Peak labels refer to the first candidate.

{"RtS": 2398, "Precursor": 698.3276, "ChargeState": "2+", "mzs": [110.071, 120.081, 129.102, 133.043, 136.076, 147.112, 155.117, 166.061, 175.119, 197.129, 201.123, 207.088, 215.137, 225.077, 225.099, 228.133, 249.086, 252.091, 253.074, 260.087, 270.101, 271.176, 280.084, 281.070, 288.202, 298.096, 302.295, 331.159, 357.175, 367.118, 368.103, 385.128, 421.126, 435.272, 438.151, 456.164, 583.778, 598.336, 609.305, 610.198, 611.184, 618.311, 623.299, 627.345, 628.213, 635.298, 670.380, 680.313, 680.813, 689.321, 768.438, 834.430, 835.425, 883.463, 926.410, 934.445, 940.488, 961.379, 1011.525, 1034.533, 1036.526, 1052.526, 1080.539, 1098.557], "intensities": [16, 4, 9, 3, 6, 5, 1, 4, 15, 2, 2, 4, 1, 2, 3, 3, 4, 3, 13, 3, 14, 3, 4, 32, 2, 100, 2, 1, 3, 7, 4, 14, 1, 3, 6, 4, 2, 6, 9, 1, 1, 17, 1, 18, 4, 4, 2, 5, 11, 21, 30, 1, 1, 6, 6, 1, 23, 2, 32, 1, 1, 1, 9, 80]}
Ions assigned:
298.096 → b2
1098.557 → y10
1011.525 → y9
768.438 → y6
940.488 → y8
689.321 → prec-H2O++
618.311 → y11++
110.071 → imm H
175.119 → y1
270.101 → a2
385.128 → b3
1080.539 → y10-H2O
609.305 → y11-H2O++
367.118 → b3-H2O
136.076 → imm Y
883.463 → y7
438.151 → b4-H2O
598.336 → y4
120.081 → imm F
207.088 → int. HS-H2O
280.084 → b2-H2O
628.213 → b6
456.164 → b4
133.043 → a1
225.099 → int. HS
271.176 → y2-NH3
435.272 → y3
288.202 → y2
961.379 → b9
610.198 → b6-H2O
Ranking: {"C(cam)HSAGDGLYFLR": "high"}
Modified residues: carbamidomethylation on C1
Chemical formula: C61H90N18O18S
Calculated mass: 1394.6401 Da
Backbone bonds with an ion: 10 of 11
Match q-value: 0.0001
Protein's organism: Homo sapiens
Measured neutral mass: 1394.641 Da

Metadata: Proteins were proteolysed with trypsin.